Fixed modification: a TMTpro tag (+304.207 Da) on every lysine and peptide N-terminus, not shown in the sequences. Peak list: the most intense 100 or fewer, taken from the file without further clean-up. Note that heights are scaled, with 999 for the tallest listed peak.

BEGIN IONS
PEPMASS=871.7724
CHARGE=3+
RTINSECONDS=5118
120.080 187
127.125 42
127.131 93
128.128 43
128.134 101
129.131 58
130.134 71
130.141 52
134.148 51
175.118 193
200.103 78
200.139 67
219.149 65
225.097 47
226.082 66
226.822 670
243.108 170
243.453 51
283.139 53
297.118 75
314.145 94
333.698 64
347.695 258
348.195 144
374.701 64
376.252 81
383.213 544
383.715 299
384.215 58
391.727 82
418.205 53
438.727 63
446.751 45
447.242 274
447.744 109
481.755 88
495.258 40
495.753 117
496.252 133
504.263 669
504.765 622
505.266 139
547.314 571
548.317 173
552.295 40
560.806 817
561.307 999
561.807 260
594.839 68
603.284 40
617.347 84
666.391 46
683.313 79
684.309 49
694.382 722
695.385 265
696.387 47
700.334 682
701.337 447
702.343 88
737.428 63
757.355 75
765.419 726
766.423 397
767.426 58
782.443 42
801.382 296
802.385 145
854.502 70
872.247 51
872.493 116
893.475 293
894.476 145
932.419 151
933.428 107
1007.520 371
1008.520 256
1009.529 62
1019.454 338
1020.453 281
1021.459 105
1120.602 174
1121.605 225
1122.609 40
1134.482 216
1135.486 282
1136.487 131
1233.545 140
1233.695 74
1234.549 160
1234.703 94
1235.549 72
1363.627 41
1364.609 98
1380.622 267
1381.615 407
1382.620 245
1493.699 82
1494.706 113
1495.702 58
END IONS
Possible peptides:
* AGNFAQNLIFVDSMTPANQDR: 99%
Matched intensity: 59%; Bond coverage: 17 of 20; Protein: Branched-chain amino acid transport system substrate-binding protein (livJ, Q6MGQ1); Position in protein: 447-467; Stretches of unproven order: G2-N3, A17-N18, Q19-D20
Matched peaks:
765.419,b(5)
694.382,b(4)
700.334,y(6)
547.314,b(3)
701.337,y(6) iso1
1381.615,y(12) iso1
766.423,b(5) iso1
1007.520,b(7)
1019.454,y(9)
801.382,y(7)
893.475,b(6)
1135.486,y(10) iso1
1020.453,y(9) iso1
1380.622,y(12)
695.385,b(4) iso1
1008.520,b(7) iso1
1382.620,y(12) iso2
1121.605,b(8) iso1
1134.482,y(10)
175.118,y(1)
120.080,imm. F
1120.602,b(8)
548.317,b(3) iso1
243.108,internal-QN
1234.549,y(11) iso1
932.419,y(8)
894.476,b(6) iso1
802.385,y(7) iso1
1233.545,y(11)
1136.487,y(10) iso2
1494.706,y(13) iso1
933.428,y(8) iso1
1021.459,y(9) iso2
128.134,tag reporter
1234.703,b(9) iso1
314.145,internal-AQN
127.131,tag reporter
702.343,y(6) iso2
1493.699,y(13)
376.252,b(1)
683.313,y(6)-17
200.103,internal-AQ
1233.695,b(9)
1235.549,y(11) iso2
130.134,tag reporter
737.428,a(5)
1009.529,b(7) iso2
767.426,b(5) iso2
1495.702,y(13) iso2
129.131,tag reporter
283.139,internal-PAN
418.205,y(3)
130.141,tag reporter
134.148,tag reporter
696.387,b(4) iso2
666.391,a(4)
128.128,tag reporter
127.125,tag reporter
603.284,y(5)
1122.609,b(8) iso2

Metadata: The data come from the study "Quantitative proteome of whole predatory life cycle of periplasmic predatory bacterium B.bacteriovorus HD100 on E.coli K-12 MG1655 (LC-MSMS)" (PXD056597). Source organism: Bdellovibrio bacteriovorus HD100. Sample conditions: strain: HD100 and K-12 MG1655; material: cell pellet; genotype: wild type; medium: Ca/HEPES buffer. For digestion, trypsin was used. Measurements were performed with Orbitrap Fusion Lumos as the instrument.